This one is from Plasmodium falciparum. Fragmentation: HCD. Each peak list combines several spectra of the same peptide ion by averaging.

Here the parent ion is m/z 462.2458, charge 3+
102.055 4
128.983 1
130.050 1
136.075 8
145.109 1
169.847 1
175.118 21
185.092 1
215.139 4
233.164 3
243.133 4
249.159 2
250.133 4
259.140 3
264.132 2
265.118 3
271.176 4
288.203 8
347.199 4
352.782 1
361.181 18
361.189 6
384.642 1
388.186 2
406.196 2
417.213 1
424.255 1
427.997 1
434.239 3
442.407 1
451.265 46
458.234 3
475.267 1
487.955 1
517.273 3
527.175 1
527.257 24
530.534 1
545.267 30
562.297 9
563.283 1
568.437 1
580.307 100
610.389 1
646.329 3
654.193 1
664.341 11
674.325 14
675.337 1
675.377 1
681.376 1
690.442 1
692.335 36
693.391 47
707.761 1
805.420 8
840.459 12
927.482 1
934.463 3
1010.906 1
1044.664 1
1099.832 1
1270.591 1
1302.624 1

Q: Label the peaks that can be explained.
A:
175.118: y1
288.203: y2
451.265: y3
580.307: y4
693.391: y5
347.199: y5++
840.459: y6
361.181: b2
458.234: b3
545.267: b4
692.335: b5
805.420: b6
934.463: b7
271.176: y2-NH3
434.239: y3-NH3
562.297: y4-H2O
563.283: y4-NH3
675.377: y5-H2O
527.257: b4-H2O
674.325: b5-H2O
517.273: a4
664.341: a5
185.092: PS internal
215.139: LE-CO internal
243.133: LE internal
388.186: LEY-H2O internal
406.196: LEY internal
102.055: imm(E)
136.075: imm(Y)
145.109: intact tag
675.337: b5-H2O isotope

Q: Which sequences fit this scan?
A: (+144.10)-TDPSFLEYIR
P(correct): 0.99

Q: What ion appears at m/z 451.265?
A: The signal at m/z 451.265 is annotated y3: the last 3 residues (YIR), charge 1+.